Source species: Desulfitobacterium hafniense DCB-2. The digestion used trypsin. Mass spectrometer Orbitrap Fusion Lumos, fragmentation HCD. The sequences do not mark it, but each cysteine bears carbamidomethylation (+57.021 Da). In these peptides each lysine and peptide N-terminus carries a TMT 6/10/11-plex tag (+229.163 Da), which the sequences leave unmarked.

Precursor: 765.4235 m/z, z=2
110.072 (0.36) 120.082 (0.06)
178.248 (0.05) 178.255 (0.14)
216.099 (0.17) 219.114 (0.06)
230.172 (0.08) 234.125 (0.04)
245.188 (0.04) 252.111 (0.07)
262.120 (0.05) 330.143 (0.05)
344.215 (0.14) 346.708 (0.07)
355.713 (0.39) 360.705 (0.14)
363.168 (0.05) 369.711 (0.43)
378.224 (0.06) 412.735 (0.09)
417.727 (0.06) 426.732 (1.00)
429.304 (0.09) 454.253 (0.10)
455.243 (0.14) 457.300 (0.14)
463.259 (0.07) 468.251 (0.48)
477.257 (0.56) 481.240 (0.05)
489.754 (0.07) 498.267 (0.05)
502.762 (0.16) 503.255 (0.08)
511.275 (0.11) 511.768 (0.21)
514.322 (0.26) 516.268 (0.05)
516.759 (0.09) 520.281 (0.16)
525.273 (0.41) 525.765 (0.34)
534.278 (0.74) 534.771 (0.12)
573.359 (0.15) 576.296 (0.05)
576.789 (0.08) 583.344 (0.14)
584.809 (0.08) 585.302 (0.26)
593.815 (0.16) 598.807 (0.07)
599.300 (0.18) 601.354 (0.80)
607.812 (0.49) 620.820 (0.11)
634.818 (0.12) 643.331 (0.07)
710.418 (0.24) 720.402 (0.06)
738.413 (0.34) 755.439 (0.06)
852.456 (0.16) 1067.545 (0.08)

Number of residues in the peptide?
The peptide has 12 residues.

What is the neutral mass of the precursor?
1528.832 Da, where the mass equals 2 times (m/z − 1.00728).

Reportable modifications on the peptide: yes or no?
No, there is none to report.

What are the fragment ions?
- y2, 245.19
- y11²⁺, 593.82
- b1, 344.22
- b2, 457.30
- b3, 514.32
- b4, 601.35
- b5, 738.41
- b6, 852.46
- b6²⁺, 426.73
- b7²⁺, 477.26
- b8, 1067.55
- b8²⁺, 534.28
- b9²⁺, 607.81
- b10²⁺, 643.33
- y11-H2O²⁺, 584.81
- y11-NH3²⁺, 585.30
- b4-H2O, 583.34
- b5-H2O, 720.40
- b6-H2O²⁺, 417.73
- b7-H2O²⁺, 468.25
- b8-H2O²⁺, 525.27
- b8-NH3²⁺, 525.77
- b9-H2O²⁺, 598.81
- b9-NH3²⁺, 599.30
- b10-NH3²⁺, 634.82
- a2, 429.30
- a4, 573.36
- a5, 710.42
- int. NT, 216.10
- int. FA, 219.11
- int. NF-CO, 234.13
- int. HN, 252.11
- int. NF, 262.12
- int. NTN, 330.14
- int. TNF, 363.17
- immonium H, 110.07
- immonium F, 120.08
- intact tag, 230.17

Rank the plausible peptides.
{"NLGSHNTNFALL": "99%"}

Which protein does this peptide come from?
FAD-dependent protein C-terminal domain-containing protein (Dhaf_1155, B8G0Z9), residues 309 to 320.

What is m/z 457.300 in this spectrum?
The annotation at m/z 457.300 is b2, which stands for the first 2 residues (NL), charge 1+.